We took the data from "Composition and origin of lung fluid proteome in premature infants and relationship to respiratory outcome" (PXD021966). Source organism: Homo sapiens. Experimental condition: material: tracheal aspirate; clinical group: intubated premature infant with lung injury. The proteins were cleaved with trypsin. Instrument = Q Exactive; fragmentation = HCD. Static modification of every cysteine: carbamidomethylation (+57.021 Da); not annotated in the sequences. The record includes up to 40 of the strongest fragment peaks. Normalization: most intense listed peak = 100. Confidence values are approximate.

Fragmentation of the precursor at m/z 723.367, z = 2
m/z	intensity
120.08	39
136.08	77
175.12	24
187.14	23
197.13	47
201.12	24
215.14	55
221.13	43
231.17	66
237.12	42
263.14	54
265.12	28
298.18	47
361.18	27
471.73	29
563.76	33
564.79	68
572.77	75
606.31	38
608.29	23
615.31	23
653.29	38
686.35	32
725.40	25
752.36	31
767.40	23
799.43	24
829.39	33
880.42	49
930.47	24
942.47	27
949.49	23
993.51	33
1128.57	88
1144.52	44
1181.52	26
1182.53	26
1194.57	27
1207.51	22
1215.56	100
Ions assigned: b11 (1215.56); immonium Y (136.08); b10++ (572.77); y2 (231.17); b10 (1144.52); b10-H2O++ (563.76); b7 (829.39); b8++ (471.73); b8 (942.47); b11++ (608.29)
Proposed sequence: VNHLYSDLSDALV
Assignment confidence: 0.70
Alternatives: another sequence or form (confidence 0.30)